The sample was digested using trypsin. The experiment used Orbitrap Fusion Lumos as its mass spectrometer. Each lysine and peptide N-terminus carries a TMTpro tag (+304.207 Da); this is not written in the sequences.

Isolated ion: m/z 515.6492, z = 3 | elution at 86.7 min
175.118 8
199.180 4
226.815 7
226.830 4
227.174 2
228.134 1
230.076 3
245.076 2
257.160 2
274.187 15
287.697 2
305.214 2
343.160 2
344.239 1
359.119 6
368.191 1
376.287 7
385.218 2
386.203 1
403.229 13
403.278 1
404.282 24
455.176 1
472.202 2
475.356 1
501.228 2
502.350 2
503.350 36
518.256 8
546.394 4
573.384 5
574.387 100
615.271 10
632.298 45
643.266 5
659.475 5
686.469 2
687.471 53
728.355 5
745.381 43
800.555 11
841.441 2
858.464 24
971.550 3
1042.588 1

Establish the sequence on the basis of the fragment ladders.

Neutral precursor mass: 1543.926 Da, from m/z 515.6492 at charge 3+.

y ladder, starting at 19.018 for water plus a proton, read from the C-terminus:
y1 175.118: +156.100 = R
y2 274.187: +99.069 = V
y3 403.229: +129.042 = E
y4 518.256: +115.027 = D
y5 632.298: +114.042 = N
y6 745.381: +113.083 = L/I
y7 858.464: +113.083 = L/I
y8 971.550: +113.086 = L/I
y9 1042.588: +71.038 = A
What is left from the last y ion to MH+: 502.35 = a gap consistent with V + V, after taking off the terminal +304.21

b ions read from the N-terminal end; the starting point is a proton (1.007):
b1 404.282: +403.275 = V with the terminal +304.21
b2 503.350: +99.068 = V
b3 574.387: +71.037 = A
b4 687.471: +113.084 = L/I
b5 800.555: +113.084 = L/I

Match = VVAILLNDEVR, mass (calc.) = 1543.926 Da. The mass differences alone cannot distinguish L from I.

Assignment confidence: firm
Matched peaks:
- y1, 175.118
- internal IL-CO, 199.180
- internal IL, 227.174
- internal LN, 228.134
- internal ND, 230.076
- internal DE, 245.076
- y2-NH3, 257.160
- y2, 274.187
- cleaved tag, 305.214
- internal LND, 343.160
- internal NDE, 359.119
- a1, 376.287
- y3-H2O, 385.218
- y3-NH3, 386.203
- y3, 403.229
- b1, 404.282
- internal LNDE, 472.202
- a2, 475.356
- y4-NH3, 501.228
- b2, 503.350
- y4, 518.256
- a3, 546.394
- b3, 574.387
- y5-NH3, 615.271
- y5, 632.298
- a4, 659.475
- b4, 687.471
- y6-NH3, 728.355
- y6, 745.381
- b5, 800.555
- y7-NH3, 841.441
- y7, 858.464
- y8, 971.550
- y9, 1042.588